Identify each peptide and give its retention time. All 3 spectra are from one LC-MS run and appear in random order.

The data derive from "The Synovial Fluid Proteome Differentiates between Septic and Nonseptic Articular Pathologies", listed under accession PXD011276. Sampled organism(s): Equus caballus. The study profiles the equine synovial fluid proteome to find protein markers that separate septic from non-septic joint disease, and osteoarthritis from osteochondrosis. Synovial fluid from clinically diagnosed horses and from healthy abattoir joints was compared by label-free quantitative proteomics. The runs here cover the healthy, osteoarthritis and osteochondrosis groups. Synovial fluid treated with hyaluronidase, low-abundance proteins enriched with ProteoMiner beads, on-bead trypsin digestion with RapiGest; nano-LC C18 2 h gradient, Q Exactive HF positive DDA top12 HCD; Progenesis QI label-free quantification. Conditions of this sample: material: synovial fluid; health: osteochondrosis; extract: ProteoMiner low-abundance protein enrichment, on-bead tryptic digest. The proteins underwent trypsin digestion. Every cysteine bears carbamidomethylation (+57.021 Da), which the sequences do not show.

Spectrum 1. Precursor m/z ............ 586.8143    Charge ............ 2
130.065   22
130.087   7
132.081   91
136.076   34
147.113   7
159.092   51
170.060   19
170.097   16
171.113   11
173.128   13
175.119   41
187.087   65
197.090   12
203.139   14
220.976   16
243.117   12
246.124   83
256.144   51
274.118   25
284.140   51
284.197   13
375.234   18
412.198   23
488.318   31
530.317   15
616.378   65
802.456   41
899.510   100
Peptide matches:
  SWPWQISLR 0.98
Fragment ions:
| m/z | ion |
|---|---|
| 159.092 | W immonium |
| 175.119 | y1 |
| 246.124 | a2 |
| 256.144 | WP-CO internal |
| 274.118 | b2 |
| 284.140 | WP internal |
| 375.234 | y3 |
| 412.198 | PWQ internal |
| 488.318 | y4 |
| 616.378 | y5 |
| 802.456 | y6 |
| 899.510 | y7 |
RT (min): 57.4

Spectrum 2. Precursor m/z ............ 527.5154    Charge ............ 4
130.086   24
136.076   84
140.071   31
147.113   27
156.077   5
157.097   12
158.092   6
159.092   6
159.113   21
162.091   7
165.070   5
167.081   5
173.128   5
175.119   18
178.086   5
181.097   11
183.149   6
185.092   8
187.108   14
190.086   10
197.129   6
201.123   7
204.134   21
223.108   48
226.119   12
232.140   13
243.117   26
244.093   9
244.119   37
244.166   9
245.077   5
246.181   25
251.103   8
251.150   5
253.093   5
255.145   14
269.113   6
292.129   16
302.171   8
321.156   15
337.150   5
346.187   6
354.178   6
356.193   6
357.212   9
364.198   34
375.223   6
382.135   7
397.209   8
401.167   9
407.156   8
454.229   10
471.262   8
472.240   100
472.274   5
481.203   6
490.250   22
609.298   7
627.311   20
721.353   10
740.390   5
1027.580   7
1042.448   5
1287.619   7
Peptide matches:
  VSYQDKVPSTDFLHN[Deamidated]EVK 0.99
Fragment ions:
| m/z | ion |
|---|---|
| 130.086 | y1-NH3 |
| 136.076 | Y immonium |
| 147.113 | y1 |
| 157.097 | PS-CO internal |
| 159.113 | a2 |
| 167.081 | PS-H2O internal |
| 185.092 | PS internal |
| 187.108 | b2 |
| 197.129 | VP internal |
| 223.108 | SY-CO internal |
| 244.093 | QD internal |
| 245.077 | N[Deamidated]E internal |
| 246.181 | y2 |
| 251.103 | SY internal |
| 251.150 | LH internal |
| 253.093 | HN[Deamidated] internal |
| 292.129 | YQ internal |
| 357.212 | y3-H2O |
| 375.223 | y3 |
| 382.135 | HN[Deamidated]E internal |
| 401.167 | PSTD internal |
| 407.156 | YQD internal |
| 472.240 | y4-H2O |
| 481.203 | HN[Deamidated]EV internal |
| 490.250 | y4 |
| 609.298 | y5-H2O |
| 627.311 | y5 |
| 721.353 | b6 |
| 740.390 | y6 |
| 1287.619 | y11 |
RT (min): 37.9

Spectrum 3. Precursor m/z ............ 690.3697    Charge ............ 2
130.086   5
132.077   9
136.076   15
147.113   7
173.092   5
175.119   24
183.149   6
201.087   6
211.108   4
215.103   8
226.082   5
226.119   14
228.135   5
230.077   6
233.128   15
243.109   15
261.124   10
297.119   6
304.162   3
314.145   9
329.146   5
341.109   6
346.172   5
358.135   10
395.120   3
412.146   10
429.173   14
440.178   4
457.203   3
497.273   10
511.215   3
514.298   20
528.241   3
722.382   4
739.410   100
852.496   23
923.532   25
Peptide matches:
  VN[Deamidated]NQALPQPIER 0.98
Fragment ions:
| m/z | ion |
|---|---|
| 175.119 | y1 |
| 215.103 | b2 |
| 226.119 | PQ internal |
| 230.077 | N[Deamidated]N internal |
| 243.109 | NQ internal |
| 304.162 | y2 |
| 314.145 | NQA internal |
| 329.146 | b3 |
| 358.135 | N[Deamidated]NQ internal |
| 429.173 | N[Deamidated]NQA internal |
| 440.178 | b4-NH3 |
| 457.203 | b4 |
| 497.273 | y4-NH3 |
| 511.215 | b5-NH3 |
| 514.298 | y4 |
| 528.241 | b5 |
| 722.382 | y6-NH3 |
| 739.410 | y6 |
| 852.496 | y7 |
| 923.532 | y8 |
RT (min): 32.6